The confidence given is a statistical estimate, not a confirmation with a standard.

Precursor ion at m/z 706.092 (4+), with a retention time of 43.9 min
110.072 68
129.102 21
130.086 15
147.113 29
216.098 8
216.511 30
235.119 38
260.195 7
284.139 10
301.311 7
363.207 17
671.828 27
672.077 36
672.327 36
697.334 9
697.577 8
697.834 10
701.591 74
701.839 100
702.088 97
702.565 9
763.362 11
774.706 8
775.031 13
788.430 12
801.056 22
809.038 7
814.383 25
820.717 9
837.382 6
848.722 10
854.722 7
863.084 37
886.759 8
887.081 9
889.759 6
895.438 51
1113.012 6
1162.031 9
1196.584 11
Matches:
1. HPWISHRSTVASCMHRQETVDCLK, probability 0.90
Modifications: none; Calculated mass: 2820.3370 Da; Explained intensity: 76%; Bond coverage: 8 of 23; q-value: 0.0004; Taxon: Mus musculus; Residues whose order the peaks leave open: S5-Q17, E18-D21
Peak labels:
110.072 68 imm(H)
129.102 21 y1-H2O
130.086 15 y1-NH3
147.113 29 y1
216.098 8 ?
216.511 30 ?
235.119 38 b2
260.195 7 y2
284.139 10 int PW
301.311 7 ?
363.207 17 y3
671.828 27 y23⁴⁺
672.077 36 y23⁴⁺ isotope
672.327 36 b17³⁺
697.334 9 ?
697.577 8 ?
697.834 10 ?
701.591 74 precursor-H2O⁴⁺
701.839 100 precursor-NH3⁴⁺
702.088 97 precursor-NH3⁴⁺ isotope
702.565 9 ?
763.362 11 y20³⁺
774.706 8 ?
775.031 13 ?
788.430 12 ?
801.056 22 y21³⁺
809.038 7 ?
814.383 25 ?
820.717 9 ?
837.382 6 ?
848.722 10 ?
854.722 7 b22³⁺
863.084 37 y22³⁺
886.759 8 ?
887.081 9 ?
889.759 6 ?
895.438 51 y23³⁺
1113.012 6 ?
1162.031 9 ?
1196.584 11 ?

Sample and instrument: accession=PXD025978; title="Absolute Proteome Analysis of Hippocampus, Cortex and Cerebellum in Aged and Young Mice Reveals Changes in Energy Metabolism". The sample was obtained from Mus musculus. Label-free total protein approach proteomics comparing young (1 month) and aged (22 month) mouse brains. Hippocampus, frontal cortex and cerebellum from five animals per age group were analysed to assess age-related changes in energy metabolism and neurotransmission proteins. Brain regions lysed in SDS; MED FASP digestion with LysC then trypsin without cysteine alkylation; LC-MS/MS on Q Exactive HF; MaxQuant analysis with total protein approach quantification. Sample details: strain: C57BL/10J; extract: SDS lysate, MED FASP LysC and trypsin digest. Digestion protease: trypsin. Mass spectrometer Q Exactive HF, fragmentation HCD.